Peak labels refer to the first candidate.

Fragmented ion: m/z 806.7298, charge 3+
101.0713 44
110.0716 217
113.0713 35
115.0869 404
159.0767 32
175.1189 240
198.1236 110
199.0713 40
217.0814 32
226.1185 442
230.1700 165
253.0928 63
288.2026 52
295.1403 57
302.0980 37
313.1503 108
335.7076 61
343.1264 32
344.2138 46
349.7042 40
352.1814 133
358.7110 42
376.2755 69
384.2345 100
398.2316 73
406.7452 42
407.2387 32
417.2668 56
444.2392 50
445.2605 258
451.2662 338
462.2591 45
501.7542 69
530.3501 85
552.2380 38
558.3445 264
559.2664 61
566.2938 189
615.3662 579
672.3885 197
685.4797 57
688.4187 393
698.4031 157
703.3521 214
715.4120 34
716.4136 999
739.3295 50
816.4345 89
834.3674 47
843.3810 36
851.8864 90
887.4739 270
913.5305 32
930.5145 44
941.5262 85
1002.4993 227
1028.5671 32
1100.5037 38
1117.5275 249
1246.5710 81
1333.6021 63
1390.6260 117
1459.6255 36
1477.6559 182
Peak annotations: y1 +R 175.1189 | y2 +L 288.2026 | y3 +Y 451.2662 | y4 +D 566.2938 | y5 +H 703.3521 | y5^2 352.1814 | y6 +L 816.4345 | y7 +A 887.4739 | y7^2 444.2392 | y8 +D 1002.4993 | y8^2 501.7542 | y9 +N(+0.98) 1117.5275 | y9^2 559.2664 | y10 +E 1246.5710 | y11 +S 1333.6021 | y12 +G 1390.6260 | y13 +S 1477.6559 | y13^2 739.3295 | y15^2 +PQ 851.8864 | b2 +(+229.16)-GG 344.2138 | b3 +T 445.2605 | b4 +L 558.3445 | b5 +G 615.3662 | b6 +T 716.4136 | b8 +PQ 941.5262 | y9-NH3 1100.5037 | y15-NH3^2 843.3810 | b6-H2O 698.4031 | a3 417.2668 | a4 530.3501 | a6 688.4187 | a8 913.5305 | int. GT 159.0767 | int. PQ-CO 198.1236 | int. SE-H2O 199.0713 | int. SE 217.0814 | int. PQ 226.1185 | int. HD 253.0928 | int. PQS-H2O 295.1403 | int. N(+0.98)DA 302.0980 | int. PQS 313.1503 | Imm-Q 101.0713 | Imm-H 110.0716 | intact tag 230.1700
Plausible peptides: {"(+229.16)-GGTLGTPQSGSEN(+0.98)DALHDYLR": "99%"}
Modified residues: a TMT 6/10/11-plex tag on the N-terminus and deamidation on N13; Calculated monoisotopic mass: 2417.1662 Da; Precursor mass error: +0.6 ppm; Share of listed intensity explained: 83%; Bond coverage: 18 of 20; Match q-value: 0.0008; Precursor neutral mass: 2417.168 Da

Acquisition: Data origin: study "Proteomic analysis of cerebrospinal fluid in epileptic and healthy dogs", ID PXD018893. This one is from Canis lupus familiaris. The sample: material: cerebrospinal fluid. Digest: trypsin. Spectra from Q Exactive Plus.